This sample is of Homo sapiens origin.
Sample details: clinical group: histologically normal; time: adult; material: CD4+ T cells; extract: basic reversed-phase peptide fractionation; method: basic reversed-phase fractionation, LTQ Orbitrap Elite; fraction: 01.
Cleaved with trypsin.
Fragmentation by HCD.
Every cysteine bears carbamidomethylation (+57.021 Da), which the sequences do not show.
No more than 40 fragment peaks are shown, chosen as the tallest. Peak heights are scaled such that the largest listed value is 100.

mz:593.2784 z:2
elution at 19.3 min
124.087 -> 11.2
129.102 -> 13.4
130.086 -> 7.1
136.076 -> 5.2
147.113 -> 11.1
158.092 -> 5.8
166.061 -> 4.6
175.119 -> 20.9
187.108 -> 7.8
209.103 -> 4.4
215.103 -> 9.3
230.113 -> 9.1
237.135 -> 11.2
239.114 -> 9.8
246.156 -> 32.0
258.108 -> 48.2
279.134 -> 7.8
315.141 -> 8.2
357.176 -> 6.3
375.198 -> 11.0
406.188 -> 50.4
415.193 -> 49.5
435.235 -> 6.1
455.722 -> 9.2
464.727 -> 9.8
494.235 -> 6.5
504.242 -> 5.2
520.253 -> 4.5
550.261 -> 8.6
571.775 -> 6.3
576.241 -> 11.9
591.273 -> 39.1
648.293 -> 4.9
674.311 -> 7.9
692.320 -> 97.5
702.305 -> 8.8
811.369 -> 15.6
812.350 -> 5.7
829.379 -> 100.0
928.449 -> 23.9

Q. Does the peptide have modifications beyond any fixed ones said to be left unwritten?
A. Yes, namely carbamylation on the N-terminus.

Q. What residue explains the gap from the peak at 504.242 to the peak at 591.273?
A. The difference is 87.031, which corresponds to serine (S), residue mass 87.032.

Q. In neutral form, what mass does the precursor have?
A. 1184.542 Da. Working: subtract the proton mass 1.00728 from the m/z, then multiply by 2.

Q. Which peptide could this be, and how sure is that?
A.
- [Carbamyl]-DVVHTSEEAR	0.99

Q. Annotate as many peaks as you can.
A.
  158.09 y1-NH3
  175.12 y1
  230.11 a2
  237.14 internal-VH
  239.11 internal-HT
  246.16 y2
  258.11 b2
  357.18 b3
  375.20 y3
  415.19 y7^2
  455.72 y8-H2O^2
  464.73 y8^2
  494.24 b4
  504.24 y4
  591.27 y5
  674.31 y6-H2O
  692.32 y6
  812.35 y7-NH3
  829.38 y7
  928.45 y8

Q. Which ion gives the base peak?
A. What appears at m/z 829.379 is y7, namely the last 7 residues (HTSEEAR), charge 1+.

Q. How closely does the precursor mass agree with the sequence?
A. Theoretical m/z 593.2784; mass error +0.1 ppm.

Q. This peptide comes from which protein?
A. Exportin-T (XPOT, O43592), residues 157 to 166.

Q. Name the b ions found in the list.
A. b2, b3 and b4.